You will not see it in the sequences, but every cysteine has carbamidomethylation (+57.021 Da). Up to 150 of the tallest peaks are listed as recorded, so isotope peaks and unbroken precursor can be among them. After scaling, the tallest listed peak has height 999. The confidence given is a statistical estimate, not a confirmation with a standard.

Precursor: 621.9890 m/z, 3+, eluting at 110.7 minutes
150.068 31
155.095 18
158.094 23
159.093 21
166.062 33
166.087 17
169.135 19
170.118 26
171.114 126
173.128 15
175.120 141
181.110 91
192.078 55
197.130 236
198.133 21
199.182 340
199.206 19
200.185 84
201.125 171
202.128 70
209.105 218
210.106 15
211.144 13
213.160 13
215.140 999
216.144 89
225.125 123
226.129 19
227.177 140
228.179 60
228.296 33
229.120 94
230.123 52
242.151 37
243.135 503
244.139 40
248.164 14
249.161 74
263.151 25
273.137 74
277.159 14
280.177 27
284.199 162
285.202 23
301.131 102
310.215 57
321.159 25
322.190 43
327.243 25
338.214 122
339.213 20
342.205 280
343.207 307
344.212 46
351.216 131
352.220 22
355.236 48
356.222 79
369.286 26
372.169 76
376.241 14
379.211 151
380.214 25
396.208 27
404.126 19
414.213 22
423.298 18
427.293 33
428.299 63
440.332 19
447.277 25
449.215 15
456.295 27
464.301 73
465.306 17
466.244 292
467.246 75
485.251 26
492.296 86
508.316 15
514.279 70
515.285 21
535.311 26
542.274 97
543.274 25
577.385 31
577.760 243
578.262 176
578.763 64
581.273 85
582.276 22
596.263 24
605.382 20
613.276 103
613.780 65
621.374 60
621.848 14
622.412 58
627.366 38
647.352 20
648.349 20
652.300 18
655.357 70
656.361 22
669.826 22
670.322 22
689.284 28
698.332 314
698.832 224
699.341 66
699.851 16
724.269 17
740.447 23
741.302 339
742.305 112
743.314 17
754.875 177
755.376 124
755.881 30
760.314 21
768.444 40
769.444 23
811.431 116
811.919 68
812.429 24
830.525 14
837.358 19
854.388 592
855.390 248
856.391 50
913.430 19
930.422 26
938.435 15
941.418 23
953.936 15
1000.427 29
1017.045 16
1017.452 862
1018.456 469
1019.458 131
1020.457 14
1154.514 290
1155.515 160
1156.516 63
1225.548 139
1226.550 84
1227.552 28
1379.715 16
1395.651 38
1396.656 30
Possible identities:
1) ELLLGLAHYLCDQYR (very strong)
Chemical formula: C84H130N22O24S
Monoisotopic mass: 1862.9349 Da
Precursor error: +5.5 ppm
Share of listed intensity explained: 72%
Bonds covered: 12 of 14
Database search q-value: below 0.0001
Source protein: Peptidase M14 domain-containing protein (101740426, A0A8R2R947)
Protein positions: 93-107
Annotation:
175.120,y1
466.244,y3
581.273,y4
741.302,y5
854.388,y6
1017.452,y7
1154.514,y8
577.760,y8++
1225.548,y9
613.276,y9++
669.826,y10++
1395.651,y11
698.332,y11++
754.875,y12++
243.135,b2
356.222,b3
158.094,y1-NH3
321.159,y2-NH3
449.215,y3-NH3
837.358,y6-NH3
1000.427,y7-NH3
225.125,b2-H2O
508.316,b5-H2O
215.140,a2
171.114,internal LG
181.110,internal AH-CO
199.182,internal LL-CO
209.105,internal AH
227.177,internal LL
242.151,internal GLA
249.161,internal YL-CO
273.137,internal HY-CO
277.159,internal YL
284.199,internal LLG
301.131,internal HY
322.190,internal LAH
355.236,internal LGLA
372.169,internal AHY
379.211,internal GLAH
404.126,internal CDQ
414.213,internal HYL
485.251,internal LAHY
200.185,internal LL-CO isotope
210.106,internal AH isotope
216.144,a2 isotope
226.129,b2-H2O isotope
244.139,b2 isotope
285.202,internal LLG isotope
380.214,internal GLAH isotope
467.246,y3 isotope
578.262,y8++ isotope
578.763,y8++ 2nd isotope
582.276,y4 isotope
613.780,y9++ isotope
670.322,y10++ isotope
698.832,y11++ isotope
742.305,y5 isotope
743.314,y5 2nd isotope
755.376,y12++ isotope
755.881,y12++ 2nd isotope
855.390,y6 isotope
856.391,y6 2nd isotope
1018.456,y7 isotope
1019.458,y7 2nd isotope
1020.457,y7 3rd isotope
1155.515,y8 isotope
1156.516,y8 2nd isotope
1226.550,y9 isotope
1227.552,y9 2nd isotope
1396.656,y11 isotope

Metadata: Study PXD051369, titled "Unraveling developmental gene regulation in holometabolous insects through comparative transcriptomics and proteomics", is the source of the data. The sample was obtained from Bombyx mori. The sample: material: whole animal; time: egg, freshly laid (white); stage: egg. Digestion protease: trypsin. The instrument in this experiment was Orbitrap Exploris 480; ions were fragmented by HCD.